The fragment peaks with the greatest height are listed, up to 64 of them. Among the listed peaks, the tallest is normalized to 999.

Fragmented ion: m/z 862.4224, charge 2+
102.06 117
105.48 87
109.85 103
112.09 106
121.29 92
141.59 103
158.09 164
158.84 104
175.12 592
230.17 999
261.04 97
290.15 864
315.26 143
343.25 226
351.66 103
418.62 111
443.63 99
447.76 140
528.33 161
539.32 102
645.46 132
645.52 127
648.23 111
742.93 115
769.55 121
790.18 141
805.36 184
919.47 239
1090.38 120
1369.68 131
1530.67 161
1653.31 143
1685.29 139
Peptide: (tmt)-LGQEFDEVTADDR (90%)
Modifications: a TMT 6/10/11-plex tag on the N-terminus; Molecular formula: C70[13C]4H115N18[15N]O28; Explained intensity: 60%; Backbone bonds with an ion: 5 of 12; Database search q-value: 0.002; Observed mass: 1722.830 Da; Residues whose order the peaks leave open: G2-Q3, E4-D6, E7-D11
Annotated peaks:
- E immonium, 102.06
- R-NH3 immonium, 112.09
- y1-NH3, 158.09
- y1, 175.12
- intact tag, 230.17
- y2, 290.15
- a1, 315.26
- b1, 343.25
- b3, 528.33
- y7, 805.36
- b6, 919.47

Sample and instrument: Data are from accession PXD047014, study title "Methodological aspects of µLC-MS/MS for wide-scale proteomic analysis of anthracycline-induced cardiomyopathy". Sample organism: Oryctolagus cuniculus. Sample conditions: strain: New Zealand White; material: left ventricular myocardium; tmt channels: daunorubicin-treated and saline control, 3 animals each. Protease for the digest: trypsin. Instrument: Q Exactive; fragmentation: HCD.